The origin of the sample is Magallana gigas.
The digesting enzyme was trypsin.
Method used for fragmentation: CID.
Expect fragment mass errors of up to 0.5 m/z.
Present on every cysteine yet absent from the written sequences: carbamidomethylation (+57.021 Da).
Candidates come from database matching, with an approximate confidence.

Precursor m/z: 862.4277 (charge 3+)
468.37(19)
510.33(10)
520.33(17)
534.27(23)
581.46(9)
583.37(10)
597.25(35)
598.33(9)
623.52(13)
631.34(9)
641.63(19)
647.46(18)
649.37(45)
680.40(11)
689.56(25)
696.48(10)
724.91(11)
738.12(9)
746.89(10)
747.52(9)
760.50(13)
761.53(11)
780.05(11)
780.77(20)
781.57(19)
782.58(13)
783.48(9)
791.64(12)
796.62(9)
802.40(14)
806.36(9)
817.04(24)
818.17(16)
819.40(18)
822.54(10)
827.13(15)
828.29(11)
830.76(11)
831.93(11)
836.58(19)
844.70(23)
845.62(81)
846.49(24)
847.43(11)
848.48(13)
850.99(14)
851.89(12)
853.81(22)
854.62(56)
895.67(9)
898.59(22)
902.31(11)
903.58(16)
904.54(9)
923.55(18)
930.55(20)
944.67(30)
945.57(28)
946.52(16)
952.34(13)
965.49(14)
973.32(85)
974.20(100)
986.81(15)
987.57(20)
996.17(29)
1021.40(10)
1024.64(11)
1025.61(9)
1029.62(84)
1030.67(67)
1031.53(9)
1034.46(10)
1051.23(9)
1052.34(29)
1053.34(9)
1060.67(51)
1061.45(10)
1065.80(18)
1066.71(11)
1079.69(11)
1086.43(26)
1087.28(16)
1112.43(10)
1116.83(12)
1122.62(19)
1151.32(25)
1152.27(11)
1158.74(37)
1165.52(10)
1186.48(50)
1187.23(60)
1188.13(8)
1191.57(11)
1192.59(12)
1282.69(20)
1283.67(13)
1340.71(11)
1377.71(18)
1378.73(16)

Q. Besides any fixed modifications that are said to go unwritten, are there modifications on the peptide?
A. Yes, the peptide has oxidation on M12.

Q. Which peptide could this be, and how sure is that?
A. TIAEIIGYCNHM[Oxidation]AAEDPLLNPVK (95%)

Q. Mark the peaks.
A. b5-H2O 510.33, y17+++ 649.37, b7-H2O 680.40, b15++ 845.62, y8 895.67, b16++ 903.58, y16++ 944.67, y17++ 973.32, b9 1021.40, y9 1024.64, y9 isotope 1025.61, y18++ 1029.62, y21++ 1186.48

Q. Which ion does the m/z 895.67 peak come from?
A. m/z 895.67 = y8; the last 8 residues (DPLLNPVK), charge 1+.